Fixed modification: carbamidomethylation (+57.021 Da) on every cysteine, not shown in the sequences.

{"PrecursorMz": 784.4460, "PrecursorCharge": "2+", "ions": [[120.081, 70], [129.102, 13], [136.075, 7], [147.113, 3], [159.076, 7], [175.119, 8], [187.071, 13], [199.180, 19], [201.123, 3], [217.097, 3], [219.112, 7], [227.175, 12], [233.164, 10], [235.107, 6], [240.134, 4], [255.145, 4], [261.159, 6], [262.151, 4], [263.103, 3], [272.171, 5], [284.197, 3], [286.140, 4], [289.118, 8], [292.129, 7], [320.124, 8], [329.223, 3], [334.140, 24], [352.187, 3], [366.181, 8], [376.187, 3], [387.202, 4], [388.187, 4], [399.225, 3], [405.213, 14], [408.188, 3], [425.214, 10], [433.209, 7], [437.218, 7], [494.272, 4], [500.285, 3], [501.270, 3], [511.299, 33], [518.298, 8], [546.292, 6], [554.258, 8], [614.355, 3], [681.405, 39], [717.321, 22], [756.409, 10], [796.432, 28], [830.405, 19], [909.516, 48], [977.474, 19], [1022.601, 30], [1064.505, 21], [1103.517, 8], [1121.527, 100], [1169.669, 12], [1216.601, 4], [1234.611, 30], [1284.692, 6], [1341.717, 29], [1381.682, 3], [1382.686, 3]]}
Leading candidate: ILGN[Deamidated]FILDGIPAAPR
Match probability: 99%
Modified residues: deamidation on N4
Explained intensity: 51%
Bond coverage: 10 of 14
Order not shown by the fragments: G9-I10, P11-A13
Peak identities: 120.08 [imm(F)], 175.12 [y1], 199.18 [a2], 227.18 [b2], 233.16 [FI-CO internal], 235.11 [N[Deamidated]F-CO internal], 240.13 [PAA internal], 255.15 [y2-NH3], 261.16 [FI internal], 263.10 [N[Deamidated]F internal], 272.17 [y2], 284.20 [b3], 286.14 [LGN[Deamidated] internal], 320.12 [GN[Deamidated]F internal], 376.19 [N[Deamidated]FI internal], 399.23 [b4], 433.21 [LGN[Deamidated]F internal], 494.27 [y5-NH3], 511.30 [y5], 518.30 [a5], 546.29 [b5], 681.41 [y7], 796.43 [y8], 909.52 [y9], 1022.60 [y10], 1169.67 [y11], 1284.69 [y12], 1341.72 [y13]

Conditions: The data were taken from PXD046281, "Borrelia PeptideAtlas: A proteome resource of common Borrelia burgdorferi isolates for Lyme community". The specimen is from Borreliella burgdorferi. Conditions of this sample: run type: fraction series; strain: B31-5A4; extract: total proteome, high pH reversed-phase fractionation; fraction: fraction 8.